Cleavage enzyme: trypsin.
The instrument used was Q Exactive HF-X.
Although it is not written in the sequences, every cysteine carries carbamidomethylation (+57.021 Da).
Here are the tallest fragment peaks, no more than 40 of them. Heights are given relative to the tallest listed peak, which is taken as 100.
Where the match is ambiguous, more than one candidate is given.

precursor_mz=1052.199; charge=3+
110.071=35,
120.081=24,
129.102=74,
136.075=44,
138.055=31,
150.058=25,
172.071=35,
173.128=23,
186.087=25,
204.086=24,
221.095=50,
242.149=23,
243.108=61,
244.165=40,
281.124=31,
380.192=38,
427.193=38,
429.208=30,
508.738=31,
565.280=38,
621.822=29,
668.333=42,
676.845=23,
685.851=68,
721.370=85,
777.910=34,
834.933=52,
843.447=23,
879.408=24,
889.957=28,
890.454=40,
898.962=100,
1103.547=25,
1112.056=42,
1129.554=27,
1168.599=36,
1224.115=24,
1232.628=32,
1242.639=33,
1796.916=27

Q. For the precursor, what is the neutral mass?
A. 3153.575 Da, the result of (m/z minus 1.00728) times 3.

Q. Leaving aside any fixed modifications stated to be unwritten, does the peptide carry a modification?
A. The answer is no.

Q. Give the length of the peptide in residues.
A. Length: 28 residues.

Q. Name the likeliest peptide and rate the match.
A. EIHHSFQHLLQALNQPSNQLQLSVGNAM (confident)

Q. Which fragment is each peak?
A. 110.071 = Imm-H, 120.081 = Imm-F, 150.058 = y1, 172.071 = internal GN, 186.087 = internal NA, 221.095 = y2, 242.149 = internal LQ, 243.108 = internal NQ, 380.192 = b3, 427.193 = internal NQPS, 508.738 = b8^2, 565.280 = b9^2, 621.822 = b10^2, 668.333 = internal PSNQLQ, 676.845 = b11-H2O^2, 685.851 = b11^2, 721.370 = b12^2, 777.910 = b13^2, 834.933 = b14^2, 879.408 = b7, 889.957 = b15-H2O^2, 890.454 = b15-NH3^2, 898.962 = b15^2, 1103.547 = b19-NH3^2, 1112.056 = b19^2, 1129.554 = b9, 1168.599 = b20^2, 1224.115 = b21-NH3^2, 1232.628 = b21^2, 1242.639 = b10, 1796.916 = b15